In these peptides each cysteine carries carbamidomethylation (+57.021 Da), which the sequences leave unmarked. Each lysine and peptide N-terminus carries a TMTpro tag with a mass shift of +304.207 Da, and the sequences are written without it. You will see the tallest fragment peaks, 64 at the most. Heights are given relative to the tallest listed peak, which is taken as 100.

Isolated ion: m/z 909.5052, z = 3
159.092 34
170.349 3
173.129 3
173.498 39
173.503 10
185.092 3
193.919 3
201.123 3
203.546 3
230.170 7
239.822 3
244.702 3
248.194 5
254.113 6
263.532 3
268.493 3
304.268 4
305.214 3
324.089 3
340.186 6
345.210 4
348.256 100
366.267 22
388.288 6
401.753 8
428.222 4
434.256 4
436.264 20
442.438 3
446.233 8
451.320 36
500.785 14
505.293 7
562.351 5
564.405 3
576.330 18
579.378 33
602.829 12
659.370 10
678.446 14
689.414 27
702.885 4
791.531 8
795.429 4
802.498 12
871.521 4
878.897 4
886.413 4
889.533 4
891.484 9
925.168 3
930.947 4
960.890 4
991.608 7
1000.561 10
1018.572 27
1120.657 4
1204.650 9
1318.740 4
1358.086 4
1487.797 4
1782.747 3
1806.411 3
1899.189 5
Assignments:
immonium W 159.09
internal-LS-28 173.13
internal-LS 201.12
cleaved tag 305.21
b1 434.26
y1 451.32
b2 505.29
y2-17 562.35
b3 576.33
y2 579.38
y3 678.45
b4 689.41
y4 791.53
b5 802.50
b6-18 871.52
b6 889.53
y6 991.61
b7-18 1000.56
b7 1018.57
y7 1120.66
b8 1204.65
b11-18 1487.80
Candidates:
  EAAILSEWLSTTEAELVQK (almost certain, 99%)
Modifications: only the fixed ones | Precursor error: -3.6 ppm | Intensity explained: 42% | Cleavages seen: 14 of 18 | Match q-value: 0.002 | From protein: Utrophin (Utrn, G3V7L1) | Protein positions: 1552-1570 | Organism: Rattus norvegicus | Residues the ladder does not order: L9-T12, A14-E15

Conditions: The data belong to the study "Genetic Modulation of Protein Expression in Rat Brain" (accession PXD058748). Species sampled: Rattus norvegicus. The sample: material: whole brain. Proteolysis was carried out with trypsin. How were the spectra acquired? On Orbitrap Fusion, using HCD.